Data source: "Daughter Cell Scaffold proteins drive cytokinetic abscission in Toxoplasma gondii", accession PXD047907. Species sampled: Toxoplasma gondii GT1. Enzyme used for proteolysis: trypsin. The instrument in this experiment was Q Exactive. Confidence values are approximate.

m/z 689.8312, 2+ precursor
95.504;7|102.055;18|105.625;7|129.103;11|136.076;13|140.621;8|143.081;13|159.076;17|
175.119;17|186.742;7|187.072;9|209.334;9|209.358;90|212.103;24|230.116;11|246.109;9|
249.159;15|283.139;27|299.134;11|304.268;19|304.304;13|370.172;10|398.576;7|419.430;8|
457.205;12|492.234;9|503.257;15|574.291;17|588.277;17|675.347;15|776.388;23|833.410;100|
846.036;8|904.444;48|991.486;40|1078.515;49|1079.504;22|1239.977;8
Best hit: AASASSAGTTAGEAAR (0.99)
PTMs: none
Molecular formula: C53H91N19O24
Theoretical neutral mass: 1377.6484 Da
Precursor error: -0.4 ppm
Bond coverage: 11 of 15
Source protein: non-specific serine/threonine protein kinase (TGGT1_263070, S7WDT1)
Species: Toxoplasma gondii
Residues the ladder does not order: G12-A15
Marked peaks: 175.119 is y1 | 503.257 is y5 | 574.291 is y6 | 675.347 is y7 | 776.388 is y8 | 833.410 is y9 | 904.444 is y10 | 991.486 is y11 | 1078.515 is y12 | 143.081 is b2 | 230.116 is b3 | 212.103 is b3-18 | 283.139 is b4-18 | 370.172 is b5-18 | 457.205 is b6-18 | 159.076 is int(AS) | 187.072 is int(GE) | 246.109 is int(SAS) | 102.055 is imm. E